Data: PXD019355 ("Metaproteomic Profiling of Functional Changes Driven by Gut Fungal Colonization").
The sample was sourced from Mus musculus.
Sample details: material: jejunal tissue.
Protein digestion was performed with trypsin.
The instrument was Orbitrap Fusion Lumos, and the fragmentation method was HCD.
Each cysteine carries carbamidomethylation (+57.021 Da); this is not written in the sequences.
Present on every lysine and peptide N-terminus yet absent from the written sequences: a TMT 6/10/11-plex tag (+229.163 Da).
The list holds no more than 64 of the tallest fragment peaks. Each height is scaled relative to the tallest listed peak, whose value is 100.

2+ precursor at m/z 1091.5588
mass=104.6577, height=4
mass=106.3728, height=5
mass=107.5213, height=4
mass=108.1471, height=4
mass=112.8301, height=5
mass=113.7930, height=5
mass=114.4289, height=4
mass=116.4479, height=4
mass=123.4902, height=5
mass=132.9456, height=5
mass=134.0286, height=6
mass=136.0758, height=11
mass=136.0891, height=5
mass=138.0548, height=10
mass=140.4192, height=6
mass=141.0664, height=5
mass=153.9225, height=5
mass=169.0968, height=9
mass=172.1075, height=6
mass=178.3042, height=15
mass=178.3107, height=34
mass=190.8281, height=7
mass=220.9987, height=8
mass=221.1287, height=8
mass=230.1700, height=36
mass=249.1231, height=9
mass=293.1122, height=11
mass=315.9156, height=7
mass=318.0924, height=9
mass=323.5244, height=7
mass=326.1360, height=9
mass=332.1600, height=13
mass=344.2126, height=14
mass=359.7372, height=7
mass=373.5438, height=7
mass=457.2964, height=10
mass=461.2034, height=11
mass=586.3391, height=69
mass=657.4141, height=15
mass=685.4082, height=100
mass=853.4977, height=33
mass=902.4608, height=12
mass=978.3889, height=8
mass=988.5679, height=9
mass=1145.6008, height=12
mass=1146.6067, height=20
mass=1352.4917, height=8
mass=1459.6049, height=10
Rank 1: NLEVPAYEFTSDDVVVVG (confidence 0.85)
Modified residues: only the fixed ones
Chemical formula: C96[13C]4H153N20[15N]O33
Calculated mass: 2181.1044 Da
Precursor mass error: -0.6 ppm
Explained intensity: 53%
Backbone bonds with an ion: 6 of 17
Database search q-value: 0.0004
Cleavage: one end was not made by the enzyme
Residues the ladder does not order: P5-A6, Y7-E8, F9-G18
Ion assignments: 136.0758 = immonium Y; 230.1700 = whole tag; 318.0924 = int. SDD; 332.1600 = int. PAY; 344.2126 = b1; 457.2964 = b2; 461.2034 = int. PAYE; 586.3391 = b3; 657.4141 = a4; 685.4082 = b4; 853.4977 = b6; 1145.6008 = b8